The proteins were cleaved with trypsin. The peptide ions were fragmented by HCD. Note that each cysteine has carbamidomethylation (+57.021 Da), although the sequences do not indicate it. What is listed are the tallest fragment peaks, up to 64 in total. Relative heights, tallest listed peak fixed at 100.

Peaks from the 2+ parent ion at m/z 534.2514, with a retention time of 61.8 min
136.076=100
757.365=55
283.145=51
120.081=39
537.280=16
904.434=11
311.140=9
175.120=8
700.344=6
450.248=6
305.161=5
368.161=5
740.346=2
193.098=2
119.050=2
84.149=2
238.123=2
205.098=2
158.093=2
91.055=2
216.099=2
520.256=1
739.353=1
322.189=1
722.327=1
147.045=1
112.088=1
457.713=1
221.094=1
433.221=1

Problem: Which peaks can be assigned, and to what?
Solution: 175.12 y1, 322.19 y2, 450.25 y4, 537.28 y5, 700.34 y6, 757.37 y7, 904.43 y8, 311.14 b2, 368.16 b3, 158.09 y1-NH3, 305.16 y2-NH3, 433.22 y4-NH3, 520.26 y5-NH3, 739.35 y7-H2O, 740.35 y7-NH3, 283.15 a2, 193.10 internal-GY-CO, 205.10 internal-FG, 216.10 internal-SGA, 221.09 internal-GY, 112.09 imm R-NH3, 120.08 imm F, 136.08 imm Y

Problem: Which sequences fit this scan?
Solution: YFGYSGAFR - very high, 99%